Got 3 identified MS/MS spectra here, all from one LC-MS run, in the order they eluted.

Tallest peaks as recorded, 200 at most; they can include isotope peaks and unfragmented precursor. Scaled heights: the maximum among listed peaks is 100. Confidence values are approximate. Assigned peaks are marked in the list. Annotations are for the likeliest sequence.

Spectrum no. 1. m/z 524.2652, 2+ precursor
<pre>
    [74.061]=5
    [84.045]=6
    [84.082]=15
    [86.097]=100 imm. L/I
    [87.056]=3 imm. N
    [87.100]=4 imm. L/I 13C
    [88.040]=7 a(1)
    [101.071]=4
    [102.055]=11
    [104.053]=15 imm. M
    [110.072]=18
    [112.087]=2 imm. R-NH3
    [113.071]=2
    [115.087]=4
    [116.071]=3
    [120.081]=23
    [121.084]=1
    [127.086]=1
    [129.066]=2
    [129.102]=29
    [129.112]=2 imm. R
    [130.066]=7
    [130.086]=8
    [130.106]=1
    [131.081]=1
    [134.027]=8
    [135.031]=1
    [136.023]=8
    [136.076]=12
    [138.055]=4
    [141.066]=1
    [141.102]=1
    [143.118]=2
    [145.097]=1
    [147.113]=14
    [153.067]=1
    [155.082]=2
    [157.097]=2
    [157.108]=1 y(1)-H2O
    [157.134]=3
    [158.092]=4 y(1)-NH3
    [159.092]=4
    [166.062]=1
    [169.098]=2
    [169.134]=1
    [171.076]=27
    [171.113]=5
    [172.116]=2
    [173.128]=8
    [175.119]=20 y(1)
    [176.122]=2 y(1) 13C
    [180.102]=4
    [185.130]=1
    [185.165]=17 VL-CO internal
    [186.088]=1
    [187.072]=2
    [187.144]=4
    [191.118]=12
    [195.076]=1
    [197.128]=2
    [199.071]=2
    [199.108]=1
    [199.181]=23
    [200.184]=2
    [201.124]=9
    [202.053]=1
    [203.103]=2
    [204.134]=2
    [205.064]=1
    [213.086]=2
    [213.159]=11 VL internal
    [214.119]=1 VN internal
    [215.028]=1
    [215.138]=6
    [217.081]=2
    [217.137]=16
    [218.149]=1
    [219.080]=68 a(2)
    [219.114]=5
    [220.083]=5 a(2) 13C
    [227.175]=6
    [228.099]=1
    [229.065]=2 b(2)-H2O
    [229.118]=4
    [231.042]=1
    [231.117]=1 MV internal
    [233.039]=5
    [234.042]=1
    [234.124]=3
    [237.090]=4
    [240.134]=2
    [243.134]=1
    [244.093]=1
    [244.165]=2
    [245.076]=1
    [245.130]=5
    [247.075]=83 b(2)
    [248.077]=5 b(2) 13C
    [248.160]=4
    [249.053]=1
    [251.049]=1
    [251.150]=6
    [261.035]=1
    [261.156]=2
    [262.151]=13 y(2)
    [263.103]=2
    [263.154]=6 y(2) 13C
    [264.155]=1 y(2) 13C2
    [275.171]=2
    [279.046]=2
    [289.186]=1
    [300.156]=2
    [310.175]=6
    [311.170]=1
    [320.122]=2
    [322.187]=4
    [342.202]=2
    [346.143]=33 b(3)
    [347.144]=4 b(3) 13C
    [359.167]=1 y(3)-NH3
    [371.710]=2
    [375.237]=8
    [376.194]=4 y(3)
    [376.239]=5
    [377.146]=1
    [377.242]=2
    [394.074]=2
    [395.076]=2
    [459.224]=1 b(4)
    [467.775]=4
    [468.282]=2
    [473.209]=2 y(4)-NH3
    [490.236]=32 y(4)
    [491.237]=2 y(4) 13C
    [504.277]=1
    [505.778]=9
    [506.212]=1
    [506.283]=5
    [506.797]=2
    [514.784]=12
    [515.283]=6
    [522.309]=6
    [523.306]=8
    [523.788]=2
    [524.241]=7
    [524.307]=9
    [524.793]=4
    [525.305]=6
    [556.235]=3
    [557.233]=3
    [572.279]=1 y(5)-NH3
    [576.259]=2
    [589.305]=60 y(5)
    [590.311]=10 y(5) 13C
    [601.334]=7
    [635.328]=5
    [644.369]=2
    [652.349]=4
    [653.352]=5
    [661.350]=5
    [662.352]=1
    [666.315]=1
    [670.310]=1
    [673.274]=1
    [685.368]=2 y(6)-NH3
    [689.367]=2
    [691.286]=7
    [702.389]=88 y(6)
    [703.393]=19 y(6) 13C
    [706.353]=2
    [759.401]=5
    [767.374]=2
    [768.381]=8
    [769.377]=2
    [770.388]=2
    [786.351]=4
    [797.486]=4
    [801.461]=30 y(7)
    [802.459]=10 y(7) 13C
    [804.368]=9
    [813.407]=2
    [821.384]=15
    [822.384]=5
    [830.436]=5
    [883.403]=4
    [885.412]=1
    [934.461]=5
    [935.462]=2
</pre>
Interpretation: DMVLVNNSR - very high
Formula: C42H74N14O15S
Share of listed intensity explained: 50%
Backbone bonds with an ion: 7 of 8

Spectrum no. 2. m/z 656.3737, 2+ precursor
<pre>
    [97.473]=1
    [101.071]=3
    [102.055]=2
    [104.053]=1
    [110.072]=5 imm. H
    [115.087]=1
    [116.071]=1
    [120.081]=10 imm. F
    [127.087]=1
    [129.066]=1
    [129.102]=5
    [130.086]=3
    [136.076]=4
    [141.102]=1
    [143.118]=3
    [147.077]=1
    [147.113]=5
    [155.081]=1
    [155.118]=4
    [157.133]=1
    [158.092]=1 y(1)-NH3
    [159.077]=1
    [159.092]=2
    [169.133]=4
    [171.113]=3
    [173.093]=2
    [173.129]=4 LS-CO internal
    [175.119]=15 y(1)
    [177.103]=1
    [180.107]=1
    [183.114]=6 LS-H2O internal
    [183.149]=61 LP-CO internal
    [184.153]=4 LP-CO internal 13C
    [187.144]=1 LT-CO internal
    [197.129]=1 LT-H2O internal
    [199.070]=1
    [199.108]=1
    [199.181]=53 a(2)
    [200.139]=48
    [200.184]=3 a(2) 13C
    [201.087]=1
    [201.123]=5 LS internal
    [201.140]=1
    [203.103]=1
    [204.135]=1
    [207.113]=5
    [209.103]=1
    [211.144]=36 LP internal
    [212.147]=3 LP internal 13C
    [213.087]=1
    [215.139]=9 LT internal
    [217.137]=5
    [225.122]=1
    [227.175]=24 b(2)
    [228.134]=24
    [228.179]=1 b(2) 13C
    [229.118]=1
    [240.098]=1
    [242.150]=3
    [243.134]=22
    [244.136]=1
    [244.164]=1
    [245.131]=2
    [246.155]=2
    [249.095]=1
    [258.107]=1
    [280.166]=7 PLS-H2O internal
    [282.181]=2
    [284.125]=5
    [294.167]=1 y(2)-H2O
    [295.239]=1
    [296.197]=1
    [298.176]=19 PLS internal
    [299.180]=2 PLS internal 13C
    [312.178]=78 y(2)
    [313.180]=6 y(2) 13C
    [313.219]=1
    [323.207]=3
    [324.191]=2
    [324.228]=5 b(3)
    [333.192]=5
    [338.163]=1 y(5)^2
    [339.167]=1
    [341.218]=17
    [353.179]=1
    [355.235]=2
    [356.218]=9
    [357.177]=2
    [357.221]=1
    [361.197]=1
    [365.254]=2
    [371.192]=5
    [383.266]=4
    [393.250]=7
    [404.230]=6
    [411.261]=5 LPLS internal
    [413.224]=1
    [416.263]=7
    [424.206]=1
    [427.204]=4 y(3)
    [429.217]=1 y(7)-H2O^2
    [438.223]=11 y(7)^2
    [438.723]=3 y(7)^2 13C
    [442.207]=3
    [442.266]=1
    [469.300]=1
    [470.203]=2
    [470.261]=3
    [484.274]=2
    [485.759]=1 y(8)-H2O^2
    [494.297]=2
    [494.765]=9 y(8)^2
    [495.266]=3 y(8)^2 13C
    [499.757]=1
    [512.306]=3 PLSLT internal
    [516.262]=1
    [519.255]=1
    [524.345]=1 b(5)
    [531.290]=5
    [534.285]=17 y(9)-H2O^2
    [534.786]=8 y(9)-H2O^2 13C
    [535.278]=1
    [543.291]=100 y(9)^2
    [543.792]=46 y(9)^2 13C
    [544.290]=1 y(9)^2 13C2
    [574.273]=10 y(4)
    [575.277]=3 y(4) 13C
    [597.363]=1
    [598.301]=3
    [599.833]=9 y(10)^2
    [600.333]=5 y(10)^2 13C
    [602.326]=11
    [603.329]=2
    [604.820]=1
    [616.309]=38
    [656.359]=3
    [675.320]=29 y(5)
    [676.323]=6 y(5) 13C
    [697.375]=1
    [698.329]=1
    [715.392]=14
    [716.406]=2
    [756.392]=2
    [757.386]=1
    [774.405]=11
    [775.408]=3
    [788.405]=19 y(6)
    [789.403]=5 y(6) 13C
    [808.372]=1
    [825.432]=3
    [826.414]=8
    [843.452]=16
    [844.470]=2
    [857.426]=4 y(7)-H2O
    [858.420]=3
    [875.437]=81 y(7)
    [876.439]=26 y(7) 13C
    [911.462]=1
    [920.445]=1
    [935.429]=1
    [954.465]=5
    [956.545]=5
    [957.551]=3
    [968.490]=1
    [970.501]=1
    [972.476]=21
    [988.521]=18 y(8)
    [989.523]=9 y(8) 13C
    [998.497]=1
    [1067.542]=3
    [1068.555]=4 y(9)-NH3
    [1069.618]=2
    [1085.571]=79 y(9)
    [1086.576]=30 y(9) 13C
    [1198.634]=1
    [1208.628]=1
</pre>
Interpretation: ILPLSLTFDHR - high or IIPLSLTFDHR - very low
Formula: C61H98N16O16
Share of listed intensity explained: 67%
Backbone bonds with an ion: 10 of 10

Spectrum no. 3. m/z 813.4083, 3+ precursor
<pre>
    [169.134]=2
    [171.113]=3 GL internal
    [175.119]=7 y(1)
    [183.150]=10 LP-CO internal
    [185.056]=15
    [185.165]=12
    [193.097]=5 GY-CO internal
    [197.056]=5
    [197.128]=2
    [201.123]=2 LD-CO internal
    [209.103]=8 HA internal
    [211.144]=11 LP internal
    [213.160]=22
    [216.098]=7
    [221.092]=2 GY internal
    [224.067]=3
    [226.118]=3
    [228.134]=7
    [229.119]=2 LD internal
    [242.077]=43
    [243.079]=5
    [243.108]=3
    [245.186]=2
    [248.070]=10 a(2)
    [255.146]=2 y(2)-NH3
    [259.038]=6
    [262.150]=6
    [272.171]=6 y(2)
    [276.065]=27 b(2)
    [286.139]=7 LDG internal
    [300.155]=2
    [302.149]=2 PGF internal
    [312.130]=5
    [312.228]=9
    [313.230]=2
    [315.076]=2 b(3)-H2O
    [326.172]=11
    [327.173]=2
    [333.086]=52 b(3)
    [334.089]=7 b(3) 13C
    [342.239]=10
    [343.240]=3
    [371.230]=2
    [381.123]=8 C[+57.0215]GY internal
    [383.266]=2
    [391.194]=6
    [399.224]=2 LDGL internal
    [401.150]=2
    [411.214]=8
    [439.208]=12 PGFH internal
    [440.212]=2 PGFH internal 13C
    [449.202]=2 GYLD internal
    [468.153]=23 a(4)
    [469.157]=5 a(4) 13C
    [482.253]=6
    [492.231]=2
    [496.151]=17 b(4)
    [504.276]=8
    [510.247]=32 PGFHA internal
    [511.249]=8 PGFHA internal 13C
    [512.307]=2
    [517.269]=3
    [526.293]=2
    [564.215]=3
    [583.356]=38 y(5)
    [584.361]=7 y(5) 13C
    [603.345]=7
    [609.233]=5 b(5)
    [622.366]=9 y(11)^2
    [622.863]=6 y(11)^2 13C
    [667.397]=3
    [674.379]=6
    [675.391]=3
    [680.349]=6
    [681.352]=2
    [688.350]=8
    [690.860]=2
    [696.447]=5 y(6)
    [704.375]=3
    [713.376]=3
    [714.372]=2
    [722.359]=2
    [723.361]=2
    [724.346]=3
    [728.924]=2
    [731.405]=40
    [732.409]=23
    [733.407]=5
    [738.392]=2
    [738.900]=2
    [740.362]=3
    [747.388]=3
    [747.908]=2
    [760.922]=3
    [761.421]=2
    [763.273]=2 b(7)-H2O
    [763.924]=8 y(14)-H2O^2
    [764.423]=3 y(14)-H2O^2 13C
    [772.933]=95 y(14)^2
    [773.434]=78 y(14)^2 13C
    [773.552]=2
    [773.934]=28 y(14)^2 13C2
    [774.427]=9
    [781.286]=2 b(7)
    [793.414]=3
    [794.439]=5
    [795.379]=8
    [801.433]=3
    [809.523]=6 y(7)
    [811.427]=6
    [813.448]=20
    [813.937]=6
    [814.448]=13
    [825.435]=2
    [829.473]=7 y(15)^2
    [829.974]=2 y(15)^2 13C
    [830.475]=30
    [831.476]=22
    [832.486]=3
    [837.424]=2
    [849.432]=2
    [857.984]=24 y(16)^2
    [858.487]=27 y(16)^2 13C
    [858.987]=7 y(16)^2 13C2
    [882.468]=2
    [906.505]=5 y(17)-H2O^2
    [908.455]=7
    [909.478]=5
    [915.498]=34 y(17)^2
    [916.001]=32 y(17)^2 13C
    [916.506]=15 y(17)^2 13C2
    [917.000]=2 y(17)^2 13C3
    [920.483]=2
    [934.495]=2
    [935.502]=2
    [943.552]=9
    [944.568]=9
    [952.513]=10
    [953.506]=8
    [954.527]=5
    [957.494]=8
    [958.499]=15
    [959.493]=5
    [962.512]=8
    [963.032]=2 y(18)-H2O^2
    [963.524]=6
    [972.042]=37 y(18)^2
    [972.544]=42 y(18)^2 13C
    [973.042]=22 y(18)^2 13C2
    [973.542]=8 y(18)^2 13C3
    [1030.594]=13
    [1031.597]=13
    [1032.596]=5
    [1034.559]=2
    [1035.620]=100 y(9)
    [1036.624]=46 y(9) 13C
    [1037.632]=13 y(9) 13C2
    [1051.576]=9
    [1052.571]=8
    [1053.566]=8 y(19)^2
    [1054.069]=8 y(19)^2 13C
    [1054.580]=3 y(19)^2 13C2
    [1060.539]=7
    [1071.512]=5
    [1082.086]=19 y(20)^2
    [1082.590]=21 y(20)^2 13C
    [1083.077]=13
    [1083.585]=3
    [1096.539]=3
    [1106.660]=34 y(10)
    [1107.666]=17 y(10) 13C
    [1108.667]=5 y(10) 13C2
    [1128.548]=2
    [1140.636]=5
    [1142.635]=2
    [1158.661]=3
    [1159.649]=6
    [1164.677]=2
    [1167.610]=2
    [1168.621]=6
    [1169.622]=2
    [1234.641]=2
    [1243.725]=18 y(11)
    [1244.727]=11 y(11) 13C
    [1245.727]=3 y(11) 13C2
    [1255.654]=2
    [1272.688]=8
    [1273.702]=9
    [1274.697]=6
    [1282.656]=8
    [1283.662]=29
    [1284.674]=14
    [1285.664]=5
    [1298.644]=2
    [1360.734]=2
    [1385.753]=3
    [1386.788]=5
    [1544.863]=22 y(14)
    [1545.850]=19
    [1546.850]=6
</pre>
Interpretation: DC[+57.0215]GYLDGLPGFHAPELLPTLPR - very high
Formula: C111H168N28O32S
Share of listed intensity explained: 58%
Backbone bonds with an ion: 15 of 21

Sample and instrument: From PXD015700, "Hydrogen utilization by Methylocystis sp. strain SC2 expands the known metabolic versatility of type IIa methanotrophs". The sample under study is from Methylocystis hydrogenophila. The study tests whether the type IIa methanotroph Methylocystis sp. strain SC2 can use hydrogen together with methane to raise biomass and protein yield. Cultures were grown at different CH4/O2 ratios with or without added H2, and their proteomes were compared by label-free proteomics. The sample: strain: SC2; material: cells. Digestion protease: trypsin. Analysis was carried out on Q Exactive.